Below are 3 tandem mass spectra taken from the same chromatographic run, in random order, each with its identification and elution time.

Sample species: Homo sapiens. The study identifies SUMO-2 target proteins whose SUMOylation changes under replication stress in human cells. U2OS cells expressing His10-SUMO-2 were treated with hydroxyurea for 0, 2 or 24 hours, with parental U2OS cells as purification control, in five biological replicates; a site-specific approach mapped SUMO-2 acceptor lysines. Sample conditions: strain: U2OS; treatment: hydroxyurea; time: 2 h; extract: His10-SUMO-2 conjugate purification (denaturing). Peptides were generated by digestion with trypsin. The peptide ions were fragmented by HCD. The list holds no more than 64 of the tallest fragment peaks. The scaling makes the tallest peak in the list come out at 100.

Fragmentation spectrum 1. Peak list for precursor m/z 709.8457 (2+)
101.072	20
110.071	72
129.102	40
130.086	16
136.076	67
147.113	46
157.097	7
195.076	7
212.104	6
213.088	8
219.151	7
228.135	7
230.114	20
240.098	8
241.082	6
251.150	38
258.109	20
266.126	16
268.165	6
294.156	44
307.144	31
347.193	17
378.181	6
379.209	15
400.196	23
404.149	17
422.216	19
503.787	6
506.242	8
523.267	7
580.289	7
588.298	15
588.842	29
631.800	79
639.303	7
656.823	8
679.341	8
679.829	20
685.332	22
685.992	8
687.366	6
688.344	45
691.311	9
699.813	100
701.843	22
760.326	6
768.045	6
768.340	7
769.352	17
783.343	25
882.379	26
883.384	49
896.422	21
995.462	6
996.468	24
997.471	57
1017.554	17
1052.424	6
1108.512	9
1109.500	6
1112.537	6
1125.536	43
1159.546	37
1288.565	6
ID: [+43.0058]-LHQTIYNQAC[+57.0215]K
Confidence: 99%
Peak assignments: imm(Q) = 101.07, imm(H) = 110.07, a1 = 129.10, y1-17 = 130.09, imm(Y) = 136.08, y1 = 147.11, b1 = 157.10, int. QT-18 = 212.10, int. QT = 230.11, int. HQ = 266.13, b2 = 294.16, y2 = 307.14, y3 = 378.18, b3 = 422.22, y4 = 506.24, b4 = 523.27, y10^2 = 631.80, y6 = 783.34, y7 = 896.42, y8 = 997.47, y9-17 = 1108.51, b9 = 1112.54, y9 = 1125.54
RT: 41.6 min

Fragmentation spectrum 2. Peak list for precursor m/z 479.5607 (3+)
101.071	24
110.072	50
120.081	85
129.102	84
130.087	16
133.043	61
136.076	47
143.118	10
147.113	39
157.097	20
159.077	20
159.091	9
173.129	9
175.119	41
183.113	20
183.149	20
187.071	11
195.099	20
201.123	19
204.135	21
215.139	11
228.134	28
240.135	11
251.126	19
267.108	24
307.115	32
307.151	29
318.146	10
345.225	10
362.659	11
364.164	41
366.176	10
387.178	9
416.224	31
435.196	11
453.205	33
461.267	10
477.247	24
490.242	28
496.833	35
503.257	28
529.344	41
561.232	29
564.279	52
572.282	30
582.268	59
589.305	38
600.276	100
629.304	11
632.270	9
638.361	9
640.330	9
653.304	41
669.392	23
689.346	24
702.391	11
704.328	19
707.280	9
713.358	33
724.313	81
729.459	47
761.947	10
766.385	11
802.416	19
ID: HEVSFIC[+57.0215]SLC[+57.0215]GK
Confidence: 99%
Peak assignments: imm(H) = 110.07, imm(F) = 120.08, y1-18 = 129.10, y1-17 = 130.09, imm(C(cam)) = 133.04, y1 = 147.11, y2 = 204.14, b2 = 267.11, y6^2 = 362.66, y3 = 364.16, b3 = 366.18, b4-18 = 435.20, b4 = 453.21, y4 = 477.25, y5 = 564.28, a5 = 572.28, b5-18 = 582.27, b5 = 600.28, y6-17 = 707.28, b6 = 713.36, y6 = 724.31
RT: 59.7 min

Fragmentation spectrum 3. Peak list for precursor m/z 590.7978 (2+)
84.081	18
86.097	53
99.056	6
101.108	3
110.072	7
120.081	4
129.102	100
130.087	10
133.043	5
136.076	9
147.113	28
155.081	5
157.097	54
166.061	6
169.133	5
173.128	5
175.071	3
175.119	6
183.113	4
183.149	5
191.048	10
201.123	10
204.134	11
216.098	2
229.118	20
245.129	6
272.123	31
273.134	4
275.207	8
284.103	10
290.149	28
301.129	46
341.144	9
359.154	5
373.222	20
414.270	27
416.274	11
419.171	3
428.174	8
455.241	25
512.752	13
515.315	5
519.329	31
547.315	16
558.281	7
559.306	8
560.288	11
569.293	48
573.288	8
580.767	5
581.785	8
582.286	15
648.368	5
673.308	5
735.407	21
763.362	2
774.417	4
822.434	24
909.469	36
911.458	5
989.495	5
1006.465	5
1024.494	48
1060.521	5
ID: [+43.0058]-LDSSSEPFKK
Confidence: 99%
Peak assignments: imm(K-17) = 84.08, imm(L/I) = 86.10, imm(K) = 101.11, imm(F) = 120.08, a1 = 129.10, y1-17 = 130.09, y1 = 147.11, b1 = 157.10, int. SS = 175.07, int. PF = 245.13, b2 = 272.12, y2 = 275.21, b3-18 = 341.14, b3 = 359.15, int. PFK = 373.22, b4-18 = 428.17, y8^2 = 455.24, y9^2 = 512.75, y4 = 519.33, p-18^2 = 581.79, p-17^2 = 582.29, y5 = 648.37, y6 = 735.41, y7 = 822.43, y8 = 909.47, y9 = 1024.49
RT: 42.4 min